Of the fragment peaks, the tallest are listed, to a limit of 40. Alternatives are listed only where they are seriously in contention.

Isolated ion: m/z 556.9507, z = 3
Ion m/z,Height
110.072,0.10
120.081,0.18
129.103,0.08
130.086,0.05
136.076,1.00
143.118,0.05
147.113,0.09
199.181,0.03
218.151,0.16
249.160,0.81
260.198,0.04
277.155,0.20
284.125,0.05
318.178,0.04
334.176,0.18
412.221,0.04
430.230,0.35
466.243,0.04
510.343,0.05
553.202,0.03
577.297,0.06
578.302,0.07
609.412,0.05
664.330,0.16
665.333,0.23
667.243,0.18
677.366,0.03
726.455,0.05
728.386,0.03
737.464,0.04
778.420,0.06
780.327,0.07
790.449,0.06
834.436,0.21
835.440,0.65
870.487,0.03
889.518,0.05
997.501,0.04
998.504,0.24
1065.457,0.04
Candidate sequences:
#1 DHADNNIVIM(ox)LVGNK: 0.90
PTMs: oxidation on M10
Theoretical neutral mass: 1667.8301 Da
Intensity explained: 14%
Bonds covered: 7 of 14
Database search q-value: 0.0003
Neutral mass: 1667.830 Da
Residues the ladder does not order: D1-N5, M10-V12, G13-N14
Peaks accounted for: 110.072 immonium H | 129.103 y1-H2O | 130.086 y1-NH3 | 147.113 y1 | 318.178 y3 | 553.202 b5 | 667.243 b6 | 677.366 y6 | 726.455 y7-CH4SO | 780.327 b7 | 790.449 y7 | 889.518 y8
Likely co-fragmented peptide: IYGISFPDAK [z=2] - 218.151 y2 | 277.155 b2 | 334.176 b3 | 430.230 y4 | 577.297 y5 | 664.330 y6 | 834.436 y8 | 997.501 y9

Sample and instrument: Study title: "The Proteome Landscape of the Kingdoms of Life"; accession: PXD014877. Recorded for this sample: organism: Gallus gallus; fraction: high-pH fraction 7. Protease used: trypsin. Instrument used: Q Exactive. Fragmentation used: HCD.